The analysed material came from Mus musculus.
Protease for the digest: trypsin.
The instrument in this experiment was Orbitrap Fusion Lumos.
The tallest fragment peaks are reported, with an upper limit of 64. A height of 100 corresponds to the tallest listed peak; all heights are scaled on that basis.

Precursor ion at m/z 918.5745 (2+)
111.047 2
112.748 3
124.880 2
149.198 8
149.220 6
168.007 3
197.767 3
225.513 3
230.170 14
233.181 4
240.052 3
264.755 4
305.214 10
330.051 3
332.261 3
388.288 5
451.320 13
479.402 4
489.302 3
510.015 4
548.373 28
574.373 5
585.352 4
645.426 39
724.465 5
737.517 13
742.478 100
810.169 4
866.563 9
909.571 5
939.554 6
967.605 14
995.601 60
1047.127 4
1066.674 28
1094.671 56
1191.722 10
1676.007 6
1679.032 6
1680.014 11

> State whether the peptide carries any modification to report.
Yes, list a TMTpro tag on the N-terminus, a TMTpro tag on K1 and a TMTpro tag on K8.

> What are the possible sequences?
[+304.2071]-K[+304.2071]EEVPPPK[+304.2071]
How sure: 99%

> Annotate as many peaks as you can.
451.320 is y1 | 548.373 is y2 | 645.426 is y3 | 742.478 is y4 | 737.517 is b1 | 866.563 is b2 | 995.601 is b3 | 1094.671 is b4 | 1191.722 is b5 | 724.465 is y4-H2O | 967.605 is a3 | 1066.674 is a4 | 909.571 is precursor-H2O^2 | 305.214 is cleaved tag

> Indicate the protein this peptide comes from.
Titin (Ttn, A2ASS6), residues 10304 to 10311.

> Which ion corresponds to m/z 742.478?
Identity of m/z 742.478: y4 - the last 4 residues (PPPK), charge 1+.

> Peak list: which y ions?
y1, y2, y3 and y4.

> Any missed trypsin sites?
1, located after K1.